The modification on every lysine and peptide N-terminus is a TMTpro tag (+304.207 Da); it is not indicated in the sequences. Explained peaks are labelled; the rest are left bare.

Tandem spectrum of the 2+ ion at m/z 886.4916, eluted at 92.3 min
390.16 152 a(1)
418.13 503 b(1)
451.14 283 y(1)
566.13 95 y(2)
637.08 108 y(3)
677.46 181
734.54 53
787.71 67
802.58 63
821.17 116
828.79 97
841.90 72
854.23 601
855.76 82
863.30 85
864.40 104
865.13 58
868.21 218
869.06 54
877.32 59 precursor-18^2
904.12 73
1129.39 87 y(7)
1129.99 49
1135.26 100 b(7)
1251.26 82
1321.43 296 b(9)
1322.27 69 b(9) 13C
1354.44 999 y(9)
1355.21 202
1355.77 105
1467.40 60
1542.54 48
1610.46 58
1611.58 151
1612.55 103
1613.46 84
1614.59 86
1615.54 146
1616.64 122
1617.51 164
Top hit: LPQTEM[Dioxidation]VADK - 0.90
PTMs: dioxidation on M6; Theoretical neutral mass: 1770.9683 Da; Bond coverage: 5 of 9; Stretches of unproven order: P2-Q3, T4-V7

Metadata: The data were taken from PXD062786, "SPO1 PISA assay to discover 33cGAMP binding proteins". Species of origin: Bacillus phage SPO1. The protein sample was treated with trypsin for digestion. These are CID spectra acquired on Orbitrap Eclipse. Fragment tolerance: 0.5 m/z.